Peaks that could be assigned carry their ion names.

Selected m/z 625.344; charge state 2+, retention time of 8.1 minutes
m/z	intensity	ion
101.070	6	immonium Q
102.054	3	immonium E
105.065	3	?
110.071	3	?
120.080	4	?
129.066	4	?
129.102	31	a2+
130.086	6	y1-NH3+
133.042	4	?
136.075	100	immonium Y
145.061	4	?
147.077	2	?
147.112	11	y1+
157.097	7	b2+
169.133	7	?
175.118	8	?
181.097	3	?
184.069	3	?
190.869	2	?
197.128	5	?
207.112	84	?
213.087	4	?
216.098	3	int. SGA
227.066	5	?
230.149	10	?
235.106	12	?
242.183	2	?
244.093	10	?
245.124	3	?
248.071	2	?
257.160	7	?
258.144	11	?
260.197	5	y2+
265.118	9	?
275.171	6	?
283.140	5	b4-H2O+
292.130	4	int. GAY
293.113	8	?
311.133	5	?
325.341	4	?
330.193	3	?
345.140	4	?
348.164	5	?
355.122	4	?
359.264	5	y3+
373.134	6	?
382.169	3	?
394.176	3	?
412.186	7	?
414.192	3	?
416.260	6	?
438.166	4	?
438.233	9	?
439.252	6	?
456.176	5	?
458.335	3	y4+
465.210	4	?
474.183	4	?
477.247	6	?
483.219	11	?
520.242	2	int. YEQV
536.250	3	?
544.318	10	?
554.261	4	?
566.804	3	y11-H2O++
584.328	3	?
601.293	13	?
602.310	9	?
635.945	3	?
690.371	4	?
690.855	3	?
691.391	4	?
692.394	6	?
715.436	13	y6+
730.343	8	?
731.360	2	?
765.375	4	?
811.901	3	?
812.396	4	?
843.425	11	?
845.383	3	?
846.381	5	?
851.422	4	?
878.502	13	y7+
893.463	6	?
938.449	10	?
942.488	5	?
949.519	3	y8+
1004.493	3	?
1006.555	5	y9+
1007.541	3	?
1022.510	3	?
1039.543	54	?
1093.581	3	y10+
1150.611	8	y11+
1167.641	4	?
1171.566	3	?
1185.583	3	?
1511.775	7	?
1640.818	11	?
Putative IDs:
1) VGSGAYEQVVIK (confidence 0.99)
Mods: none
Molecular formula: C56H92N14O18
Calculated mass: 1248.6714 Da
Neutral mass: 1248.673 Da
Order not fixed by the main ion series: E7-Q8

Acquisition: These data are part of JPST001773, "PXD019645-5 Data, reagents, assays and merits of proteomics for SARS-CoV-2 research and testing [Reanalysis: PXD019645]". Protease used: trypsin. The instrument was Orbitrap Fusion Lumos.